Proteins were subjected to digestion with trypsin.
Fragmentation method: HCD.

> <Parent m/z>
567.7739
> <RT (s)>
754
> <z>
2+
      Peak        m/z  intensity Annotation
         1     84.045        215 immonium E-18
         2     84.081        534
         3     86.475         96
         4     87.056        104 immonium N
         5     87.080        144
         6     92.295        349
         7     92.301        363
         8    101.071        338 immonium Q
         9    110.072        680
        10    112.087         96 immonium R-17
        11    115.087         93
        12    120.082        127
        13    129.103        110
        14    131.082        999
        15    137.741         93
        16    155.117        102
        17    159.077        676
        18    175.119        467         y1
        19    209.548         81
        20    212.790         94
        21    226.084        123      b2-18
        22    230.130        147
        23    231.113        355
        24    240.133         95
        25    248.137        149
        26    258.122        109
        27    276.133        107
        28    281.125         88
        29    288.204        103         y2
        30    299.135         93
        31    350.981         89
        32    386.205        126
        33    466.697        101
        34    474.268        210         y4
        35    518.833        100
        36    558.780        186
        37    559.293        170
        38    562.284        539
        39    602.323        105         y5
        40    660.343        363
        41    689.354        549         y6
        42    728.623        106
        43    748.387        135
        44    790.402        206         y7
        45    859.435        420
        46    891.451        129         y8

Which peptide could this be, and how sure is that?
ENTTSQGEIR - 99%

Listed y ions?
y1, y2, y4, y5, y6, y7 and y8.

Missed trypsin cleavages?
None present.

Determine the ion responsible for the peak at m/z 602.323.
Peak m/z 602.323 -> y5: the last 5 residues (QGEIR), charge 1+.

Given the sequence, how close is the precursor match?
From the calculated m/z, 567.7729, an error of +1.7 ppm follows.